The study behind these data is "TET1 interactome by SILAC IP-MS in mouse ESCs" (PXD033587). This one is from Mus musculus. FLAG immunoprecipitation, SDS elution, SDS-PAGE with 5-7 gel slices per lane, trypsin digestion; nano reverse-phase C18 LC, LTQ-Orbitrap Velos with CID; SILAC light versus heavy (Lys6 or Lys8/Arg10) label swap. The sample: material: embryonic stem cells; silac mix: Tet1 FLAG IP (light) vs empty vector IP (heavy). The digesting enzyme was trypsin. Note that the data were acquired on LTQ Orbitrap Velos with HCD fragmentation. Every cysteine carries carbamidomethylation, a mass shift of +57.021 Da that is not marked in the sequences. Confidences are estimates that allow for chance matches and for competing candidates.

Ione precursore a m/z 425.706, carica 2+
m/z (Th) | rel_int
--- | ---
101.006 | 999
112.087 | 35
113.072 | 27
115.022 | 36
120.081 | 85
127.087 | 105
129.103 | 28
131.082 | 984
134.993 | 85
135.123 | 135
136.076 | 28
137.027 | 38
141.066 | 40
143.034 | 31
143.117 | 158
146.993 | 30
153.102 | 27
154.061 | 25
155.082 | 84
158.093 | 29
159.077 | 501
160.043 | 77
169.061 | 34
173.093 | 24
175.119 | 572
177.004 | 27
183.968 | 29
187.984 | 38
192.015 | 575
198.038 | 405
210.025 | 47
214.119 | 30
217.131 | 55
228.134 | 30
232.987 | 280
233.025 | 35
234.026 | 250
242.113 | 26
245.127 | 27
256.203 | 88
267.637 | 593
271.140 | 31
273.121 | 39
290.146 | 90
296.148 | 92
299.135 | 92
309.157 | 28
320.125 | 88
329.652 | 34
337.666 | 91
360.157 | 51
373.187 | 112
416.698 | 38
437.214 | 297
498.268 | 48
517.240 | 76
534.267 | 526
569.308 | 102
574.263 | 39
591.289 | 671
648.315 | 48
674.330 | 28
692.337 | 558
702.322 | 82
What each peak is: 112.087 (R-NH3 immonium); 120.081 (F immonium); 127.087 (internal GP-CO); 131.082 (a2); 141.066 (b2-H2O); 155.082 (internal GP); 158.093 (y1-NH3); 159.077 (b2); 173.093 (internal AT); 175.119 (y1); 217.131 (internal PF-CO); 242.113 (b3-H2O); 245.127 (internal PF); 267.637 (y4²⁺); 273.121 (y2-NH3); 290.146 (y2); 296.148 (y5²⁺); 299.135 (b4-H2O); 337.666 (y6-H2O²⁺); 360.157 (internal PFD); 373.187 (y7-H2O²⁺); 416.698 (prec-H2O²⁺); 437.214 (y3); 517.240 (y4-NH3); 534.267 (y4); 574.263 (y5-NH3); 591.289 (y5); 674.330 (y6-H2O); 692.337 (y6)
Match: SATGPFDR [99%]
Modified residues: none
Bonds covered: 6 of 7
Protein: Tropomodulin-3 (Tmod3, Q9JHJ0)
Location: 59-66
Species: Mus musculus
Neutral mass: 849.397 Da